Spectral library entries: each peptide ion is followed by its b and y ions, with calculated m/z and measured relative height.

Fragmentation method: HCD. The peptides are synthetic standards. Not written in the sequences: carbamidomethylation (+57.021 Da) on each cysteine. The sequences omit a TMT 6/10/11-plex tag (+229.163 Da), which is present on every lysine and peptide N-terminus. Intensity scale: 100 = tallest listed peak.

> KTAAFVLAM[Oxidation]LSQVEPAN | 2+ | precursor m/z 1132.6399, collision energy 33
133.06; 8% [y1] / 204.10; 20% [y2] / 301.15; 88% [y3]
430.19; 11% [y4] / 587.43; 12% [b1] / 630.91; 68% [b8++]
704.43; 100% [b9++] / 760.97; 55% [b10++] / 804.48; 58% [b11++]
830.55; 14% [b4] / 868.51; 55% [b12++] / 918.05; 38% [b13++]
977.62; 21% [b5] / 982.57; 44% [b14++] / 1076.69; 36% [b6]
1189.77; 40% [b7] / 1260.81; 29% [b8] / 1407.84; 12% [b9]
1520.93; 6% [b10]

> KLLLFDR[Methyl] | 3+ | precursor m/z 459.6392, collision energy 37
189.13; 100% [y1] / 294.22; 22% [b1++] / 304.16; 3% [y2]
350.76; 24% [b2++] / 407.30; 41% [b3++] / 451.23; 9% [y3]
463.84; 34% [b4++] / 537.38; 10% [b5++] / 564.31; 18% [y4]
587.43; 4% [b1] / 594.89; 49% [b6++] / 677.40; 11% [y5]
790.48; 12% [y6] / 813.60; 2% [b3]

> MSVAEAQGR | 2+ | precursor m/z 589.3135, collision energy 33
175.12; 54% [y1] / 232.14; 12% [y2] / 361.21; 41% [b1]
431.24; 74% [y4] / 448.24; 18% [b2] / 547.31; 30% [b3]
560.28; 11% [y5] / 618.35; 33% [b4] / 631.32; 31% [y6]
730.38; 14% [y7] / 747.39; 100% [b5] / 817.42; 55% [y8]
818.43; 52% [b6] / 946.49; 24% [b7] / 1003.51; 21% [b8]

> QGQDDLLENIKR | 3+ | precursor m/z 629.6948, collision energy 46
175.12; 100% [y1] / 358.23; 30% [b1] / 380.26; 9% [y4++]
415.25; 12% [b2] / 501.32; 4% [y6++] / 532.38; 5% [y2]
543.31; 11% [b3] / 557.86; 11% [y7++] / 615.37; 12% [y8++]
658.34; 25% [b4] / 759.50; 7% [y4] / 765.43; 3% [y11++]
773.36; 88% [b5] / 886.45; 24% [b6] / 888.55; 8% [y5]
999.53; 4% [b7] / 1001.63; 6% [y6] / 1114.71; 4% [y7]
1242.62; 3% [b9] / 1529.85; 3% [y11]

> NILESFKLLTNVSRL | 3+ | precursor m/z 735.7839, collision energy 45
288.20; 5% [y2] / 344.21; 100% [b1] / 375.24; 6% [y3]
457.30; 64% [b2] / 474.30; 8% [y4] / 570.38; 34% [b3]
588.35; 6% [y5] / 636.91; 4% [y9++] / 645.89; 49% [b7++]
689.39; 15% [y6] / 699.42; 32% [b4] / 702.44; 26% [b8++]
758.98; 9% [b9++] / 786.46; 16% [b5] / 802.48; 17% [y7]
809.50; 6% [b10++] / 818.49; 8% [y12++] / 866.52; 7% [b11++]
875.03; 6% [y13++] / 915.56; 15% [y8] / 933.52; 8% [b6]

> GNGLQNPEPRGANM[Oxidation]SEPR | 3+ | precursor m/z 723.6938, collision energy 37
175.12; 11% [y1] / 272.17; 100% [y2] / 287.19; 2% [b1]
401.21; 4% [y3] / 458.26; 7% [b3] / 488.25; 2% [y4]
565.77; 15% [y10++] / 571.34; 11% [b4] / 646.85; 7% [b10++]
699.40; 13% [b5] / 767.90; 4% [b13++] / 813.44; 17% [b6]
949.45; 7% [b16++] / 1039.54; 13% [b8]